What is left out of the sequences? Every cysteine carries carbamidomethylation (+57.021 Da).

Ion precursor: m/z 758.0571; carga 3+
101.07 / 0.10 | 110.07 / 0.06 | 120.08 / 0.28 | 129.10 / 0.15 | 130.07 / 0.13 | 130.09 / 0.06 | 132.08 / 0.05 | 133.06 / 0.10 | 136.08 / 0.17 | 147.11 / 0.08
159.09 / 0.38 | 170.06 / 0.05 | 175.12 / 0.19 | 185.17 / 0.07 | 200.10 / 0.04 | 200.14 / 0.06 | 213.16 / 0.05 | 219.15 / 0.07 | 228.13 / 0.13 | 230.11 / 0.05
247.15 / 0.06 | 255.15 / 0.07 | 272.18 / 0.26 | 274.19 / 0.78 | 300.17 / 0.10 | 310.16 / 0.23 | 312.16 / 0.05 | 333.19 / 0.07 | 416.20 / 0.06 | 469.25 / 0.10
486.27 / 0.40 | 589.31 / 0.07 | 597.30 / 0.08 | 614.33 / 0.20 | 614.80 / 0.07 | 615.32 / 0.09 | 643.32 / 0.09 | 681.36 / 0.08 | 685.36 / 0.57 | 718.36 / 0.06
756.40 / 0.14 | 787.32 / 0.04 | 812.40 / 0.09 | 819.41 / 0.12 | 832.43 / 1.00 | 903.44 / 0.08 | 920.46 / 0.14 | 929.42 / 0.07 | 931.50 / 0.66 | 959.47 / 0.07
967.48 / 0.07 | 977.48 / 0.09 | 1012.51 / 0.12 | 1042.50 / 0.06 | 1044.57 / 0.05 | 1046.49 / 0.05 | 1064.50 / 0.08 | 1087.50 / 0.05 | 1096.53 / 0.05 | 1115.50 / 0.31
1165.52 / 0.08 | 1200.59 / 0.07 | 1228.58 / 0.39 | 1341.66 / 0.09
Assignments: 101.07 -> immonium Q; 120.08 -> immonium F; 159.09 -> immonium W; 175.12 -> y1; 185.17 -> internal-IV-CO; 200.10 -> internal-AQ; 213.16 -> internal-IV; 219.15 -> internal-VF-CO; 247.15 -> internal-VF; 272.18 -> a2; 274.19 -> y2; 300.17 -> b2; 312.16 -> internal-PDV; 469.25 -> y4-NH3; 486.27 -> y4; 597.30 -> y5-NH3; 614.33 -> y5; 614.80 -> b10^2+; 685.36 -> y6; 787.32 -> b6; 832.43 -> y7; 931.50 -> y8; 1115.50 -> b9; 1200.59 -> a10; 1228.58 -> b10; 1341.66 -> b11
Best hit: WLDEQDKEALIVFAQPDVR [high]
Modifications: none | Formula: C103H158N26O32 | Monoisotopic mass: 2271.1535 Da | Precursor error: -1.8 ppm | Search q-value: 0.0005 | Protein: SET domain-containing protein (Tb09.211.1620, Q38DZ4) | Protein positions: 978-996 | Protein's organism: Trypanosoma brucei | Precursor neutral mass: 2271.149 Da | Order not shown by the fragments: W1-L2, D3-D6, K7-A9, P16-D17

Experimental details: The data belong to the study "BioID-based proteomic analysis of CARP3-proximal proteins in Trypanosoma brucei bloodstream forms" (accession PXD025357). The sample analysed here came from Trypanosoma brucei. Sample conditions: material: cells; time: bloodstream form. Digest: trypsin. The instrument in this experiment was Q Exactive. The software merged each recognised isotope cluster into one peak at charge 1.